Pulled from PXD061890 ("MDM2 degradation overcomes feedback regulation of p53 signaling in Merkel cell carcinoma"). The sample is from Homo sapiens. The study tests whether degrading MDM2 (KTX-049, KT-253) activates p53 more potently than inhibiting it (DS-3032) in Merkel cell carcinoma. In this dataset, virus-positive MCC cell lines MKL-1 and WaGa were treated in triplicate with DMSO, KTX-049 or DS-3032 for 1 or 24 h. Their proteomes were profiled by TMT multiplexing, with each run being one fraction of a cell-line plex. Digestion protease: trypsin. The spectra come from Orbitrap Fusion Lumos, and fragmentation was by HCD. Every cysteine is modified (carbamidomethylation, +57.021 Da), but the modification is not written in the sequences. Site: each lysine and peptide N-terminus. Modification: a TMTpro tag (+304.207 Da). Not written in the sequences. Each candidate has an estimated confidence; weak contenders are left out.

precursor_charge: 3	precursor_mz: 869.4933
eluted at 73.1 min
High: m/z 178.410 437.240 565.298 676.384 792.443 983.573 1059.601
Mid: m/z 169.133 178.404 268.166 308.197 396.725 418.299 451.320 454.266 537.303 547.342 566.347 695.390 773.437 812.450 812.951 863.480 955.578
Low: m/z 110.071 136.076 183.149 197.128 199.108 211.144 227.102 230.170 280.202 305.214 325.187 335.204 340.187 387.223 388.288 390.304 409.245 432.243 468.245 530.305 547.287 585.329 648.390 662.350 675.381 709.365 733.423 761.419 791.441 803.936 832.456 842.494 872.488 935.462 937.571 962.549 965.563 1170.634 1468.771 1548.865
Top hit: IEEPPIPPLEQPVAPEDK - confident, 99%
Chemical formula: C107[13C]14H194N22[15N]4O36; Mass error: +3.1 ppm; Share of listed intensity explained: 83%; Bonds covered: 12 of 17; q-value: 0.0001; From protein: (E3-independent) E2 ubiquitin-conjugating enzyme (UBE2O, Q9C0C9); Protein positions: 755-772; Residues the ladder does not order: P5-I6, P7-Q11
Fragment ions:
  169.133 internal PV-CO
  183.149 internal PI-CO
  197.128 internal PV
  199.108 internal EP-CO
  211.144 internal PI
  227.102 internal EP
  268.166 internal PVA
  305.214 whole tag
  308.197 internal PPI
  325.187 internal QPV
  340.187 internal PLE
  390.304 a1
  396.725 y4(2+)
  418.299 b1
  432.243 y5(2+)
  437.240 internal EPPI
  451.320 y1
  468.245 internal PLEQ
  530.305 y7(2+)
  547.342 b2
  565.298 internal PPLEQ
  566.347 y2
  585.329 y8-H2O(2+)
  648.390 a3
  662.350 internal PPLEQP
  676.384 b3
  695.390 y3
  773.437 b4
  792.443 y4
  803.936 y12-NH3(2+)
  812.450 y12(2+)
  812.951 y12(2+)+i
  863.480 y5
  955.578 a6
  962.549 y6
  965.563 b6-H2O
  983.573 b6
  1059.601 y7
  1170.634 y8-NH3